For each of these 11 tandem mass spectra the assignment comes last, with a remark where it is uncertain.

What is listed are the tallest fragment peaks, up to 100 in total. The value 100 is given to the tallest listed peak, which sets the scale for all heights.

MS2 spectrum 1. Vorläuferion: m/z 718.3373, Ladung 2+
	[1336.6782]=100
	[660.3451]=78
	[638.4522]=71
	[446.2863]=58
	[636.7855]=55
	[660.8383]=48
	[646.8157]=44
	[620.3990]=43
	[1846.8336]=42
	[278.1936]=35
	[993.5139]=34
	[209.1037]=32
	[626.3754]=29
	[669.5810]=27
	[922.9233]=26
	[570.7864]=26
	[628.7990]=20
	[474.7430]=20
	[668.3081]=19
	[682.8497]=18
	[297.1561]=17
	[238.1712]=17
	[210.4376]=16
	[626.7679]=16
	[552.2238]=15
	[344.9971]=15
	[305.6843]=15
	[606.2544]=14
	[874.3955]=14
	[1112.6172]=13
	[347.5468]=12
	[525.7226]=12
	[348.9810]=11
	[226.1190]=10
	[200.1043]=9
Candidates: {"QPAQDT[+79.9663]APTPAPR[+6.0201]": "20%", "QPAQDTAPT[+79.9663]PAPR[+6.0201]": "15%"}
Peaks accounted for for the leading candidate: 278.1936 is y2, 446.2863 is y4, 226.1190 is b2, 297.1561 is b3, 626.3754 is y6-H2O

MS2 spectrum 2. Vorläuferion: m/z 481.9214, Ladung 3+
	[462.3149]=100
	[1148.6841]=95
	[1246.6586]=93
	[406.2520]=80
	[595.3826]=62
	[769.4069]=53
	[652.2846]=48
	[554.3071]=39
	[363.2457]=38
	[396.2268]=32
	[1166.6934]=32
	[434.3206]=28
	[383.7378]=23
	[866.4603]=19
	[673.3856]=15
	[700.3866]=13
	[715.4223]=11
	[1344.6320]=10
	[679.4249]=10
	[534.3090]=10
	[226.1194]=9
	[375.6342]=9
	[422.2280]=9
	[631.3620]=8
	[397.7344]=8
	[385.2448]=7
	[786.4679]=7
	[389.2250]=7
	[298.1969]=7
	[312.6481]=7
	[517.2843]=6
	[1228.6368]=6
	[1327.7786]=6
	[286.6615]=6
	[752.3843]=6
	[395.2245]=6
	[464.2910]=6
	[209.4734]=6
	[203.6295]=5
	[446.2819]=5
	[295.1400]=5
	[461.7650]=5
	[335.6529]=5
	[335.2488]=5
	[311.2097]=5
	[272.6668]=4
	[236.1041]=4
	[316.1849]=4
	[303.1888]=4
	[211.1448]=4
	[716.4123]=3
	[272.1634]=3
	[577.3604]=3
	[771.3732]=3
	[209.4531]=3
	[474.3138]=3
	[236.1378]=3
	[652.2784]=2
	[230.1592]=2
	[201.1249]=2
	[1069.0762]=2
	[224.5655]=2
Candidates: {"R[+6.0201]SIVPSS[+79.9663]PQPQR[+6.0201]": "65%", "R[+6.0201]SIVPS[+79.9663]SPQPQR[+6.0201]": "15%"}
Peaks accounted for for the leading candidate: 406.2520 is y3, 203.6295 is y3(2+), 534.3090 is y4, 631.3620 is y5, 316.1849 is y5(2+), 363.2457 is b3, 462.3149 is b4, 389.2250 is y3-NH3, 517.2843 is y4-NH3, 700.3866 is y6-H3PO4, 715.4223 is b7-H3PO4, 335.2488 is a3, 434.3206 is a4

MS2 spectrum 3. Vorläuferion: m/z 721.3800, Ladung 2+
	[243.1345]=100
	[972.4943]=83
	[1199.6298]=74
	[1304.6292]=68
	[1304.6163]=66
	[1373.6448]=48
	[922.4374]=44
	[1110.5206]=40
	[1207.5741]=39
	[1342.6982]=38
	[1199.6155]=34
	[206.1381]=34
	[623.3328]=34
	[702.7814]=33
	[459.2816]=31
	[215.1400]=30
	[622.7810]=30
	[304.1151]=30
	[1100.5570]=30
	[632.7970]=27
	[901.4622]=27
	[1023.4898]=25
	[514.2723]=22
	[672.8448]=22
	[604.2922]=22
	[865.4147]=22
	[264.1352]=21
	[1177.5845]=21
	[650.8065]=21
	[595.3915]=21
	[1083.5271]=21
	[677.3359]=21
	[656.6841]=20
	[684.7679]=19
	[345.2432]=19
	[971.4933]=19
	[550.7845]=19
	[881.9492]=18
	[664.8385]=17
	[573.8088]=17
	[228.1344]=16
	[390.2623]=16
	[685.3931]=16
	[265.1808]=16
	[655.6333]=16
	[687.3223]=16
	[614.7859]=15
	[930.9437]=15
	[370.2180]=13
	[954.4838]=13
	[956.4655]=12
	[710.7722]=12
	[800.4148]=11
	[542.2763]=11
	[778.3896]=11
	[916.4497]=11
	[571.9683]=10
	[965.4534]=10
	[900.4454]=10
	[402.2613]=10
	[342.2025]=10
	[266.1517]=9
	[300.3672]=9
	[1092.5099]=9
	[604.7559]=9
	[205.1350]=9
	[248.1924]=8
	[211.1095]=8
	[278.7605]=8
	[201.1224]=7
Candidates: {"LEVQATDR[+6.0201]EENK[+4.0251]": "99%"}
Peaks accounted for: 265.1808 is y2, 685.3931 is y5, 800.4148 is y6, 901.4622 is y7, 972.4943 is y8, 1100.5570 is y9, 550.7845 is y9(2+), 1199.6298 is y10, 664.8385 is y11(2+), 243.1345 is b2, 342.2025 is b3, 1177.5845 is b10, 954.4838 is y8-H2O, 1083.5271 is y9-NH3, 215.1400 is a2

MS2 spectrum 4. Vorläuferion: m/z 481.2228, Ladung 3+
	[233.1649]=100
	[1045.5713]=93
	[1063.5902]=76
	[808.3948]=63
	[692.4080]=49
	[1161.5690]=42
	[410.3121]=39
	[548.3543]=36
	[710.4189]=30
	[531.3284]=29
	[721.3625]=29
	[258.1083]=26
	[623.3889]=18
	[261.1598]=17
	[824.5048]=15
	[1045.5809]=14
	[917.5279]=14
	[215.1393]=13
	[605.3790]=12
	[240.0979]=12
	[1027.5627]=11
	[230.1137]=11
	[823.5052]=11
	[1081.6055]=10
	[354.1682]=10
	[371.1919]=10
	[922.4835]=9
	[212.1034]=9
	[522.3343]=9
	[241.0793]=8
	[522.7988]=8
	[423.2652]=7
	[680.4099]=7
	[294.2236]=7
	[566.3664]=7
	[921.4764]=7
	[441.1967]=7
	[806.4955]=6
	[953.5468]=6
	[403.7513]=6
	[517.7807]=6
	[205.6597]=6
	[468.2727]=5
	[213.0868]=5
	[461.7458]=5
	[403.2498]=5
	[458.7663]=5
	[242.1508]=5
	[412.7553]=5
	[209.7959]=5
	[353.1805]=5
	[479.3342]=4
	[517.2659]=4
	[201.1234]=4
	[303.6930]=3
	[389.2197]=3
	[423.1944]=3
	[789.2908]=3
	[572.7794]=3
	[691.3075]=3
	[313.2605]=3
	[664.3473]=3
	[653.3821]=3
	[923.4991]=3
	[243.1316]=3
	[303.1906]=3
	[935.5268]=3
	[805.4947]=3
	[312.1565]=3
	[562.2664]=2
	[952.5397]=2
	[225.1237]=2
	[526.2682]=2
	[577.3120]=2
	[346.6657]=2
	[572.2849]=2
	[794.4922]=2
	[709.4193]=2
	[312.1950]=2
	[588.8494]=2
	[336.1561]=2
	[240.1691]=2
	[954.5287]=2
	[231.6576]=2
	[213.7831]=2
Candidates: {"S[+79.9663]M[+15.9949]VPVAPSS[+79.9663]PK[+4.0251]R[+6.0201]": "40%"}
Peaks accounted for: 313.2605 is y2, 410.3121 is y3, 205.6597 is y3(2+), 577.3120 is y4, 664.3473 is y5, 479.3342 is y4-H3PO4, 240.1691 is y4-H3PO4(2+), 566.3664 is y5-H3PO4, 588.8494 is y11-H3PO4(2+)

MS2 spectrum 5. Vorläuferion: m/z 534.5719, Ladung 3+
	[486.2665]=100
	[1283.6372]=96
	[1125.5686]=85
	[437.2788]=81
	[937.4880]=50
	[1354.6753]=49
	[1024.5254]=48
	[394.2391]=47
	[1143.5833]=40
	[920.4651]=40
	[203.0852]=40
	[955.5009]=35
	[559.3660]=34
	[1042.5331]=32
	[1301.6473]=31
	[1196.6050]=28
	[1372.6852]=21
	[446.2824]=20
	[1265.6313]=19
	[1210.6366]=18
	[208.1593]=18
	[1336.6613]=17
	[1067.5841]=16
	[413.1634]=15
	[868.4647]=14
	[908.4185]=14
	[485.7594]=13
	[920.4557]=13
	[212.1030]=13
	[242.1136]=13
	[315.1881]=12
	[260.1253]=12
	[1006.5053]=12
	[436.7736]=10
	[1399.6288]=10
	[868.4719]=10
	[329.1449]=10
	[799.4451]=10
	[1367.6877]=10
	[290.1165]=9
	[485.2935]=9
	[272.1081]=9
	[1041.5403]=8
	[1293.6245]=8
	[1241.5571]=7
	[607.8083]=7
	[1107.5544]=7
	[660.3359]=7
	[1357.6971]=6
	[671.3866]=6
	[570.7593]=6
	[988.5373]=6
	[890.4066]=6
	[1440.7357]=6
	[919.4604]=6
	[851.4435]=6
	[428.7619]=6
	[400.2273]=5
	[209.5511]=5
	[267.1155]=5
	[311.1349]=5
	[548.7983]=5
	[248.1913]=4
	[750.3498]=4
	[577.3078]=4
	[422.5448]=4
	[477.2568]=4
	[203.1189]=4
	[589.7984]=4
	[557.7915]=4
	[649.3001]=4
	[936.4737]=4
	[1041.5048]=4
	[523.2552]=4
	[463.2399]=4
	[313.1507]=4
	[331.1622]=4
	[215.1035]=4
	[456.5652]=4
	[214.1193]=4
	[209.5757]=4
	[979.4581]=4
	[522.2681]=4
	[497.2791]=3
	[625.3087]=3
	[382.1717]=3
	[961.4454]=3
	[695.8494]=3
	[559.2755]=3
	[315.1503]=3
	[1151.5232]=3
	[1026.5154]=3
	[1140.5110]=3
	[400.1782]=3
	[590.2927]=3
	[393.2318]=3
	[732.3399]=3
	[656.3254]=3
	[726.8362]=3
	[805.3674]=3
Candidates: {"MASATSSS[+79.9663]QR[+6.0201]DWGK[+4.0251]": "75%", "MASATSS[+79.9663]SQR[+6.0201]DWGK[+4.0251]": "20%", "MASATS[+79.9663]SSQR[+6.0201]DWGK[+4.0251]": "5%"}
Peaks accounted for for the leading candidate: 208.1593 is y2, 394.2391 is y3, 671.3866 is y5, 799.4451 is y6, 400.2273 is y6(2+), 1140.5110 is y9, 570.7593 is y9(2+), 1241.5571 is y10, 1399.6288 is y12, 203.0852 is b2, 290.1165 is b3, 868.4647 is y7-H3PO4, 955.5009 is y8-H3PO4, 1042.5331 is y9-H3PO4, 1143.5833 is y10-H3PO4, 607.8083 is y11-H3PO4(2+), 1301.6473 is y12-H3PO4, 1372.6852 is y13-H3PO4, 726.8362 is y13-H2O(2+), 272.1081 is b3-H2O, 242.1136 is int. SAT-H2O, 260.1253 is int. SAT, 331.1622 is int. ASAT

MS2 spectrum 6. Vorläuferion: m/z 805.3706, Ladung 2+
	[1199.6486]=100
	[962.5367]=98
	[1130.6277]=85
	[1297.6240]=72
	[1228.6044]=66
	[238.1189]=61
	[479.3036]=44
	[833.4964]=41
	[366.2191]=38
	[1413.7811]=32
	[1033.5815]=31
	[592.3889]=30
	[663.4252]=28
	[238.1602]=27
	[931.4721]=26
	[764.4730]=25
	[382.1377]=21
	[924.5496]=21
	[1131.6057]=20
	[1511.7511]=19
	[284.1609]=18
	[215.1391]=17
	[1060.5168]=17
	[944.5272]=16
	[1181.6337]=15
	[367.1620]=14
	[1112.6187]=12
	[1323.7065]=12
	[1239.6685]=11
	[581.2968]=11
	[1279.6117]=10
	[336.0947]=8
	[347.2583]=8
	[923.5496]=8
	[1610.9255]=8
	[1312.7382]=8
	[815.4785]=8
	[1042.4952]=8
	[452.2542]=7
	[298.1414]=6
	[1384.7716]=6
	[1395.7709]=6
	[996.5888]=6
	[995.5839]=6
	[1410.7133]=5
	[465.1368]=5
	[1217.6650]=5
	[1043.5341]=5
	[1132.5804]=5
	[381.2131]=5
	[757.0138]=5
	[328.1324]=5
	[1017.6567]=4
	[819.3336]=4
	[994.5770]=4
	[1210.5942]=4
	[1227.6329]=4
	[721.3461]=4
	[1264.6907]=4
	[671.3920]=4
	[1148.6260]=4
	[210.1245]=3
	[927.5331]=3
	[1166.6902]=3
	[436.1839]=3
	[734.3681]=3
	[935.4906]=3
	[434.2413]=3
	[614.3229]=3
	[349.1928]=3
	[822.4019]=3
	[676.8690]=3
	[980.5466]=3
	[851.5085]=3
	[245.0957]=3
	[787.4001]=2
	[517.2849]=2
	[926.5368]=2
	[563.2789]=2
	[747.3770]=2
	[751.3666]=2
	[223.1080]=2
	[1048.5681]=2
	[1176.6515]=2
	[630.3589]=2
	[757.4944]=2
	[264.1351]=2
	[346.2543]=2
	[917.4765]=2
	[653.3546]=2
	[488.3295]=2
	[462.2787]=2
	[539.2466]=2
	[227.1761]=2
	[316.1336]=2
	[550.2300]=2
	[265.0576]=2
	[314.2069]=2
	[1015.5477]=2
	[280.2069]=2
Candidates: {"TIS[+79.9663]PAES[+79.9663]TALLQGR[+6.0201]": "95%"}
Peaks accounted for: 238.1602 is y2, 366.2191 is y3, 479.3036 is y4, 592.3889 is y5, 663.4252 is y6, 764.4730 is y7, 931.4721 is y8, 1060.5168 is y9, 1228.6044 is y11, 215.1391 is b2, 382.1377 is b3, 550.2300 is b5, 349.1928 is y3-NH3, 462.2787 is y4-NH3, 833.4964 is y8-H3PO4, 962.5367 is y9-H3PO4, 1042.4952 is y9-H2O, 1033.5815 is y10-H3PO4, 1130.6277 is y11-H3PO4, 1210.5942 is y11-H2O, 1297.6240 is y12-H3PO4, 1410.7133 is y13-H3PO4, 284.1609 is b3-H3PO4, 381.2131 is b4-H3PO4, 452.2542 is b5-H3PO4, 581.2968 is b6-H3PO4, 227.1761 is int. LL, 265.0576 is int. S[+79.9663]P, 298.1414 is int. PAE, 336.0947 is int. S[+79.9663]PA, 465.1368 is int. S[+79.9663]PAE

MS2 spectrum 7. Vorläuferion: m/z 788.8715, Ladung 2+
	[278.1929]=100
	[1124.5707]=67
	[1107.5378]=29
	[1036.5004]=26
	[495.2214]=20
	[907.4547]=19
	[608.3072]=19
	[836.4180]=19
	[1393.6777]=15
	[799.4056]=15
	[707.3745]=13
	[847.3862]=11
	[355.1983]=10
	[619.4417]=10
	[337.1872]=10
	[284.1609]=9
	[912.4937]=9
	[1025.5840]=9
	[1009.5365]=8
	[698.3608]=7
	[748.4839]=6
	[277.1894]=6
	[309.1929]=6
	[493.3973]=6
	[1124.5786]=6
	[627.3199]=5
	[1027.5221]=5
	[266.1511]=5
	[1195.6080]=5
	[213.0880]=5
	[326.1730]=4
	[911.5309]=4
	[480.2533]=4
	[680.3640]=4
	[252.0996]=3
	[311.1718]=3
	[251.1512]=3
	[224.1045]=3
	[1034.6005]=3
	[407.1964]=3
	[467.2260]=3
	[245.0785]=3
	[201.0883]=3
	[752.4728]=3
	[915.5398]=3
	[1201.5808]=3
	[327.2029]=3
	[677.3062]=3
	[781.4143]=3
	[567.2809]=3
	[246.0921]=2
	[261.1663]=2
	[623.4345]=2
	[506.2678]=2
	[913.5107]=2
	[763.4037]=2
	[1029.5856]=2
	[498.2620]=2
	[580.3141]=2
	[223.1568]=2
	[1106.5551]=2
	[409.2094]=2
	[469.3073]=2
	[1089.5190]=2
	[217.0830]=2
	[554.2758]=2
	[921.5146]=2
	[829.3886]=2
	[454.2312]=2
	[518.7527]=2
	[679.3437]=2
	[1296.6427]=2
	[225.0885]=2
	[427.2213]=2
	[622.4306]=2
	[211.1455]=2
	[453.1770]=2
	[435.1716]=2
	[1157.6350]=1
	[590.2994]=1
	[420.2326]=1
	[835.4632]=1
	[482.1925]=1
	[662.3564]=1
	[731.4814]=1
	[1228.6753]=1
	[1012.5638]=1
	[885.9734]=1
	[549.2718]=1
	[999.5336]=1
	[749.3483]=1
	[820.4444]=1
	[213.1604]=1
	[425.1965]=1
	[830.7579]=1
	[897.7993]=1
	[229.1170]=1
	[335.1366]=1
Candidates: {"LS[+79.9663]TAPDLTAFSDPR[+6.0201]": "95%"}
Peaks accounted for: 278.1929 is y2, 480.2533 is y4, 627.3199 is y5, 698.3608 is y6, 799.4056 is y7, 912.4937 is y8, 1027.5221 is y9, 1124.5707 is y10, 1195.6080 is y11, 1296.6427 is y12, 453.1770 is b4, 261.1663 is y2-NH3, 1106.5551 is y10-H2O, 1107.5378 is y10-NH3, 554.2758 is y10-NH3(2+), 284.1609 is b3-H3PO4, 355.1983 is b4-H3PO4, 435.1716 is b4-H2O, 567.2809 is b6-H3PO4, 680.3640 is b7-H3PO4, 781.4143 is b8-H3PO4, 1201.5808 is b12-H3PO4, 213.0880 is int. PD, 229.1170 is int. DL, 326.1730 is int. PDL, 407.1964 is int. TAFS, 427.2213 is int. PDLT

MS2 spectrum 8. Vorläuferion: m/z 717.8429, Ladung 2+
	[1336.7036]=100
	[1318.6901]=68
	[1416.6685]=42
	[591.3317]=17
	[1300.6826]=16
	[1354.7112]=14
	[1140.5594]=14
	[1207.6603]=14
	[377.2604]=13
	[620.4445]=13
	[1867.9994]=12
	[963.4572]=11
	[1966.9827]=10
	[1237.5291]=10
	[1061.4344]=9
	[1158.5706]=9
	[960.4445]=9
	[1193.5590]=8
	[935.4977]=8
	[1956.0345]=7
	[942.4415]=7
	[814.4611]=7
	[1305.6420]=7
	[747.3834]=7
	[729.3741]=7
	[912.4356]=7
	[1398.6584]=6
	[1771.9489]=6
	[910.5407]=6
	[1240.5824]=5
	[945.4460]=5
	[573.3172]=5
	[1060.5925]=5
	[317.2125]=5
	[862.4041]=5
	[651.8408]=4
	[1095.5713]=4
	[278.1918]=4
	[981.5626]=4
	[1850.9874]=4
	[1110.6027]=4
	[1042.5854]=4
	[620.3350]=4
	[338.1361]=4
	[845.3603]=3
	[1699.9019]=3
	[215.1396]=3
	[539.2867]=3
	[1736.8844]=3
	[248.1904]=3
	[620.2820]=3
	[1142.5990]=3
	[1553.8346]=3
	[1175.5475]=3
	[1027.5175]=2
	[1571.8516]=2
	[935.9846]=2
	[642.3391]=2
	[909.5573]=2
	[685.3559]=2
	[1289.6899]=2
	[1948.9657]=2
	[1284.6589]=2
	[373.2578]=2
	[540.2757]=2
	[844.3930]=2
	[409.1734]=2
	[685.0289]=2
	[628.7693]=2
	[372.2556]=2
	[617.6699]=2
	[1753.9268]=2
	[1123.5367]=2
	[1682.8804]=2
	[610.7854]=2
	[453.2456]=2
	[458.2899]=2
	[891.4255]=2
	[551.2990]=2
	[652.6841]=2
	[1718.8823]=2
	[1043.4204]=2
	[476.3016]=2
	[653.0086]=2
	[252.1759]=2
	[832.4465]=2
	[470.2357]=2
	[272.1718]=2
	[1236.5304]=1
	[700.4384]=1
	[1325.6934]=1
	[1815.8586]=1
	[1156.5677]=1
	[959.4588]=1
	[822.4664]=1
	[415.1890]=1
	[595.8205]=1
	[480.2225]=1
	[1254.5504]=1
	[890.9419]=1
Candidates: {"EPEAASSR[+6.0201]GS[+79.9663]PVR[+6.0201]": "85%"}
Peaks accounted for: 377.2604 is y3, 540.2757 is y10(2+), 1305.6420 is y12, 891.4255 is b9, 1254.5504 is b12, 981.5626 is y10-H3PO4, 1110.6027 is y11-H3PO4, 1207.6603 is y12-H3PO4, 338.1361 is b3-H2O, 409.1734 is b4-H2O, 960.4445 is b10-H3PO4, 1156.5677 is b12-H3PO4, 1236.5304 is b12-H2O, 1237.5291 is b12-NH3

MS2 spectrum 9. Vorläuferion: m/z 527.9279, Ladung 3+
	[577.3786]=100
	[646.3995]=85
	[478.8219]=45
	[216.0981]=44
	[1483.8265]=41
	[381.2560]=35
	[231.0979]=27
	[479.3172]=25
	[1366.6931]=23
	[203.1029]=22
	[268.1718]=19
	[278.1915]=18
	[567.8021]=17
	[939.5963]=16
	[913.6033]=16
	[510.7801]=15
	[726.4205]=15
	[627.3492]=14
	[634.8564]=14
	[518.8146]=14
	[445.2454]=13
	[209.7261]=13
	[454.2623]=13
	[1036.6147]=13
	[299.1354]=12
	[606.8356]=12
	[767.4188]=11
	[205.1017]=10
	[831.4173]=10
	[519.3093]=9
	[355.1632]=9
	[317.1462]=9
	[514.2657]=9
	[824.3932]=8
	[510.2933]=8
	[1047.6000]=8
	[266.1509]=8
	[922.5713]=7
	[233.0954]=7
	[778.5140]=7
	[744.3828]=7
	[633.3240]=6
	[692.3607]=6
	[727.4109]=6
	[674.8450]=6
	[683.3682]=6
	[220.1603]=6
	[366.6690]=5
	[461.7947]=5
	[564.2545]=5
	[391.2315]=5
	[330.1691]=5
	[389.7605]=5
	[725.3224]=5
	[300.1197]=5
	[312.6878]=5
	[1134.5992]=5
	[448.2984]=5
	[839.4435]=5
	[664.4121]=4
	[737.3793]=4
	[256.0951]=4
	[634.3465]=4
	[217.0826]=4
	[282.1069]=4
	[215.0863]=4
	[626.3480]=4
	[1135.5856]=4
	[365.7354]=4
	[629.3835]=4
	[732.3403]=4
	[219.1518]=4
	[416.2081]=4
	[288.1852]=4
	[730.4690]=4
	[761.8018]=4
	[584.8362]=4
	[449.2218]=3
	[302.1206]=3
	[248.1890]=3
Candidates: {"TNTMNGSK[+4.0251]S[+79.9663]PVISR[+6.0201]": "98%"}
Peaks accounted for: 268.1718 is y2, 381.2560 is y3, 577.3786 is y5, 744.3828 is y6, 510.7801 is y9(2+), 1134.5992 is y10, 567.8021 is y10(2+), 633.3240 is y11(2+), 1366.6931 is y12, 216.0981 is b2, 317.1462 is b3, 646.3995 is y6-H3PO4, 778.5140 is y7-H3PO4, 389.7605 is y7-H3PO4(2+), 922.5713 is y9-H3PO4, 461.7947 is y9-H3PO4(2+), 1036.6147 is y10-H3PO4, 518.8146 is y10-H3PO4(2+), 634.8564 is y12-H3PO4(2+), 674.8450 is y12-H2O(2+), 299.1354 is b3-H2O, 300.1197 is b3-NH3, 205.1017 is int. TM-CO, 215.0863 is int. TM-H2O, 220.1603 is int. SK[+4.0251], 233.0954 is int. TM

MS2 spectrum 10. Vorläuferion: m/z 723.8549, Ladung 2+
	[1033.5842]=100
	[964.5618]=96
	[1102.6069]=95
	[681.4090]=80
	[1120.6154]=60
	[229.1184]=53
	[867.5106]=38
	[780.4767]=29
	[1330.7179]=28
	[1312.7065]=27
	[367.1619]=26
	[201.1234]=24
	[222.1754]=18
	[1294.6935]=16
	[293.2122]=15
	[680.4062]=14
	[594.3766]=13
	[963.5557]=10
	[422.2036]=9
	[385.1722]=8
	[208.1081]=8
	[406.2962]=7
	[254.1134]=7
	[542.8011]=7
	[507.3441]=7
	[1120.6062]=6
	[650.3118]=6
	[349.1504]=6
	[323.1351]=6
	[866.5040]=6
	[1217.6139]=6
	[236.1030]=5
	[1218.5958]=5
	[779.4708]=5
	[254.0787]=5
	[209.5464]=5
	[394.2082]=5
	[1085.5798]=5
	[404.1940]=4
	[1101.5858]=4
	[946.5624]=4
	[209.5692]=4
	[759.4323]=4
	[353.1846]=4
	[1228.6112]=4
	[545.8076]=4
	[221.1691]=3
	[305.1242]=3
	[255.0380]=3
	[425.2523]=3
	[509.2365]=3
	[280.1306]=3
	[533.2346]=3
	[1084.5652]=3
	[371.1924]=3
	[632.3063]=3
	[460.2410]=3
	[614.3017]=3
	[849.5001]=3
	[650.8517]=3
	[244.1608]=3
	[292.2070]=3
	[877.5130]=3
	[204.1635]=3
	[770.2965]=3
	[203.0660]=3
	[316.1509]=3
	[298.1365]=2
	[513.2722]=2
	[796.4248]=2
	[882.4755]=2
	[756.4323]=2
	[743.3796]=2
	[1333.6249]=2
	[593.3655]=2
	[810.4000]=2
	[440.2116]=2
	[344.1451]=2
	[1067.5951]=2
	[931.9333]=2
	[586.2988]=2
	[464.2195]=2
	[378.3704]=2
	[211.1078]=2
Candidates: {"LDSS[+79.9663]PSVSSTLAAK[+4.0251]": "98%"}
Peaks accounted for: 222.1754 is y2, 293.2122 is y3, 406.2962 is y4, 507.3441 is y5, 594.3766 is y6, 681.4090 is y7, 780.4767 is y8, 867.5106 is y9, 964.5618 is y10, 1218.5958 is y12, 1333.6249 is y13, 229.1184 is b2, 316.1509 is b3, 204.1635 is y2-H2O, 849.5001 is y9-H2O, 425.2523 is y9-H2O(2+), 1033.5842 is y11-H3PO4, 1120.6154 is y12-H3PO4, 211.1078 is b2-H2O, 298.1365 is b3-H2O, 385.1722 is b4-H3PO4, 201.1234 is a2, 203.0660 is int. DS, 255.0380 is int. SS[+79.9663], 371.1924 is int. PSVS

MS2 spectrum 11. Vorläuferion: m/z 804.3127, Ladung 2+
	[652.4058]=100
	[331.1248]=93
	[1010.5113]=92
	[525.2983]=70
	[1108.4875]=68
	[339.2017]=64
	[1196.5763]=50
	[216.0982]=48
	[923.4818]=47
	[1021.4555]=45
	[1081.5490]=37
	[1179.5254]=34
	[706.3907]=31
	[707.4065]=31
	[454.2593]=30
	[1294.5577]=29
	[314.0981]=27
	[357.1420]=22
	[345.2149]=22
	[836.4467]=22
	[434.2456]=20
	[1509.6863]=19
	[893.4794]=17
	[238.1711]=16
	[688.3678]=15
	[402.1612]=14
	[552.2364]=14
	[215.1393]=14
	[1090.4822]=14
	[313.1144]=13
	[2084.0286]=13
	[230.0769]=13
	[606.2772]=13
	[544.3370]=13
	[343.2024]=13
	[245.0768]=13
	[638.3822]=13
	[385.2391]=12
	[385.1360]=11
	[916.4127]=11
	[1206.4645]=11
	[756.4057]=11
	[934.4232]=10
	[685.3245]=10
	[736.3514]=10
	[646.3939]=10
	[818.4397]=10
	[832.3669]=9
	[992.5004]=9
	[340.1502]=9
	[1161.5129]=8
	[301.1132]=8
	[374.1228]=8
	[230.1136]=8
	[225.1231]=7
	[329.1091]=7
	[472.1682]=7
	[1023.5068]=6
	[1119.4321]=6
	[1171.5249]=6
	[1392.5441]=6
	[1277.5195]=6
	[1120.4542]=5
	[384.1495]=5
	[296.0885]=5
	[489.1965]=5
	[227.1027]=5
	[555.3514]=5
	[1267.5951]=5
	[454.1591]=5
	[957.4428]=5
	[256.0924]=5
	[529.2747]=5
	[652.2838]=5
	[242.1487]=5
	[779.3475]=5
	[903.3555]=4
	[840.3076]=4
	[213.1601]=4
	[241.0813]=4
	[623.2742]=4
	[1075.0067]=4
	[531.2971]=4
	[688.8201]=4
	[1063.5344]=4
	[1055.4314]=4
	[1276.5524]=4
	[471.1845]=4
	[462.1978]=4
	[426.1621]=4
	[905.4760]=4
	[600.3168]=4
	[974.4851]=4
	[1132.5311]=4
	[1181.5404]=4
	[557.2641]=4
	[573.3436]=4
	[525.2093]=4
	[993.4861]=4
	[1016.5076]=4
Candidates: {"TNDASSES[+79.9663]IAS[+79.9663]FSK[+4.0251]": "95%", "TNDASS[+79.9663]ESIAS[+79.9663]FSK[+4.0251]": "5%"}
Peaks accounted for for the leading candidate: 238.1711 is y2, 385.2391 is y3, 552.2364 is y4, 623.2742 is y5, 736.3514 is y6, 903.3555 is y7, 1119.4321 is y9, 1206.4645 is y10, 1392.5441 is y12, 216.0982 is b2, 331.1248 is b3, 402.1612 is b4, 489.1965 is b5, 454.2593 is y4-H3PO4, 525.2983 is y5-H3PO4, 638.3822 is y6-H3PO4, 934.4232 is y8-H3PO4, 1021.4555 is y9-H3PO4, 1108.4875 is y10-H3PO4, 1179.5254 is y11-H3PO4, 1294.5577 is y12-H3PO4, 313.1144 is b3-H2O, 314.0981 is b3-NH3, 384.1495 is b4-H2O, 385.1360 is b4-NH3, 471.1845 is b5-H2O, 472.1682 is b5-NH3, 301.1132 is int. NDA

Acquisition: The sample analysed here came from Homo sapiens. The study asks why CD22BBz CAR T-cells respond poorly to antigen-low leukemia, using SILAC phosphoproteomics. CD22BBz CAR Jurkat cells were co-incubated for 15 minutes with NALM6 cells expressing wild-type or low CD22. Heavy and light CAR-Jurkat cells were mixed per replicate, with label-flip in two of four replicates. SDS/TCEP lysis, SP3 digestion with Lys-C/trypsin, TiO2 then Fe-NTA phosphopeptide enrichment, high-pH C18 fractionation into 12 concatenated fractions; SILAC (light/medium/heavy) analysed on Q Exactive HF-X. The proteins had been digested by trypsin. Run on Q Exactive HF-X. The software merged each recognised isotope cluster into one peak at charge 1.